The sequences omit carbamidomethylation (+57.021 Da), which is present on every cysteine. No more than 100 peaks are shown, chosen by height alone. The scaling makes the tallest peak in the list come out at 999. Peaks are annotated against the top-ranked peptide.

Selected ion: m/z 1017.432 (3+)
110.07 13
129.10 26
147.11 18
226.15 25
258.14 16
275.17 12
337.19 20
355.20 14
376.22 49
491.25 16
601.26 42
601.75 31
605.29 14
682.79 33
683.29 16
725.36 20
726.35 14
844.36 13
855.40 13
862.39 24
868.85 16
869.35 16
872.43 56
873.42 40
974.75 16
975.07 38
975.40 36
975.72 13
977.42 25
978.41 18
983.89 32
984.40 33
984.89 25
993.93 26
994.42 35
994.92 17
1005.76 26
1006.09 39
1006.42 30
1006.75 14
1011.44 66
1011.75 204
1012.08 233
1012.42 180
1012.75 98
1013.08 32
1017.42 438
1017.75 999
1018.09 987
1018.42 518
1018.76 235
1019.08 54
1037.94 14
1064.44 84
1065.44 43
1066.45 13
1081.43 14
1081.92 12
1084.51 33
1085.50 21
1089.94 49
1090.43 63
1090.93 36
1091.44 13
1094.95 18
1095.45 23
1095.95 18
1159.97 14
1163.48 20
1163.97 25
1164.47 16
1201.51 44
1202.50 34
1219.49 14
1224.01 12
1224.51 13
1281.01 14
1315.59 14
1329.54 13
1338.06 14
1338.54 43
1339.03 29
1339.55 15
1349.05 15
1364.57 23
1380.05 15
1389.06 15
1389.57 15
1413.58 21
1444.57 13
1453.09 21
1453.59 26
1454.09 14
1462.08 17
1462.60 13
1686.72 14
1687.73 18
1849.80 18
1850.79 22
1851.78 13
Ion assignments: immonium H (110.07) | y_1-18 (129.10) | y_1 (147.11) | b_2 (226.15) | y_2-17 (258.14) | y_2 (275.17) | b_3-18 (337.19) | b_3 (355.20) | y_3 (376.22) | y_4 (491.25) | y_10(2+) (601.26) | y_10(2+) 13C (601.75) | y_5 (605.29) | y_11(2+) (682.79) | y_11(2+) 13C (683.29) | b_6 (725.36) | b_7-17 (855.40) | y_7 (862.39) | y_14(2+) (868.85) | y_14(2+) 13C (869.35) | b_7 (872.43) | y_8 (977.42) | y_16(2+) (983.89) | y_16(2+) 13C (984.40) | y_16(2+) 13C2 (984.89) | b_16(2+) (993.93) | b_16(2+) 13C (994.42) | b_16(2+) 13C2 (994.92) | precursor-18(3+) (1011.44) | precursor-17(3+) (1011.75) | precursor-17(3+) 13C (1012.08) | precursor-17(3+) 13C2 (1012.42) | precursor-17(3+) 13C3 (1012.75) | y_9 (1064.44) | y_9 13C (1065.44) | y_9 13C2 (1066.45) | y_18-17(2+) (1081.43) | b_9 (1084.51) | y_18(2+) (1089.94) | y_18(2+) 13C (1090.43) | y_18(2+) 13C2 (1090.93) | y_18(2+) 13C3 (1091.44) | b_18(2+) (1094.95) | b_18(2+) 13C (1095.45) | b_18(2+) 13C2 (1095.95) | y_19(2+) (1163.48) | y_19(2+) 13C (1163.97) | y_19(2+) 13C2 (1164.47) | y_10 (1201.51) | y_10 13C (1202.50) | b_22-17(2+) (1329.54) | y_11 (1364.57) | b_23-17(2+) (1380.05) | y_24-17(2+) (1453.09) | y_24-17(2+) 13C (1453.59) | y_24-17(2+) 13C2 (1454.09) | b_14 (1686.72) | b_14 13C (1687.73) | b_15 (1849.80)
Possible identities:
* KPENQQFPDTENEEYHSDEQNDTQK, 99%
Modified residues: none
Theoretical neutral mass: 3049.2809 Da
Precursor neutral mass: 3049.274 Da

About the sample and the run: The sample was prepared from Homo sapiens. Proteolysis was carried out with trypsin. Fragmentation technique: HCD.